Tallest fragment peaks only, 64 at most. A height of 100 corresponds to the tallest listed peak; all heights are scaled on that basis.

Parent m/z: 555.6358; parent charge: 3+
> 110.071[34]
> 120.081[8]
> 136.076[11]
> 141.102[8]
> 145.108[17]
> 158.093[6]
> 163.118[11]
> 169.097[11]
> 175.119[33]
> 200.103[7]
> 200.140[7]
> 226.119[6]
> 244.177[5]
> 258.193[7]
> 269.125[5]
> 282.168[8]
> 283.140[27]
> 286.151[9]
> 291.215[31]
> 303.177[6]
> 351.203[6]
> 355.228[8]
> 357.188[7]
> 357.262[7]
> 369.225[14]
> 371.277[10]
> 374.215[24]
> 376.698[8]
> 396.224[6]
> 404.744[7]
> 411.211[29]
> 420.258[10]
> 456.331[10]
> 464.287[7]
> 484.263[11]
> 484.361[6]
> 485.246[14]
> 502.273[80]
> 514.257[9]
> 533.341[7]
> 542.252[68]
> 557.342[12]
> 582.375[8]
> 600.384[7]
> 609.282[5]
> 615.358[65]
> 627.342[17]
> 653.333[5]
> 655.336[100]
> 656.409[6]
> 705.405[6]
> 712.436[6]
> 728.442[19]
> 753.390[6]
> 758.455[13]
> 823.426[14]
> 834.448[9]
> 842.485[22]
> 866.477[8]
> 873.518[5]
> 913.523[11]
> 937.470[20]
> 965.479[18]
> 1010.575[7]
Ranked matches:
1. (+144.10)-HEMLPANLIQAQR, 99%
Elemental formula: C69[13C]3H121N22[15N]O20S
Calculated mass: 1663.8950 Da
Source protein: 6-phosphogluconate dehydrogenase, decarboxylating (Pgd, Q9DCD0)
Position in protein: 435-447
Precursor neutral mass: 1663.886 Da
Order taken from the database: none
Interpreted peaks: 655.336 b4, 502.273 y4, 542.252 b3, 615.358 y5, 110.071 immonium H, 175.119 y1, 411.211 b2, 283.140 int PAN, 374.215 y3, 842.485 y7, 937.470 b7, 728.442 y6, 145.108 intact tag, 627.342 a4, 485.246 y4-NH3, 823.426 b6, 484.263 y4-H2O, 169.097 int PA, 913.523 y8, 286.151 y2-NH3, 514.257 a3, 141.102 int PA-CO, 376.698 b5^2, 282.168 b1, 200.103 int QA, 1010.575 y9, 357.188 y3-NH3, 303.177 y2, 158.093 y1-NH3, 396.224 int LPAN

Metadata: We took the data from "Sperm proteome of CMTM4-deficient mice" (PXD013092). The sample analysed here came from Mus musculus. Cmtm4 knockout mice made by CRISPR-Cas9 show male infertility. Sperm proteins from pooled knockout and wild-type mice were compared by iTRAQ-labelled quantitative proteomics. Conditions of this sample: material: sperm; itraq mix: Cmtm4 knockout and wild type. Protease for the digest: trypsin. MS used: Q Exactive.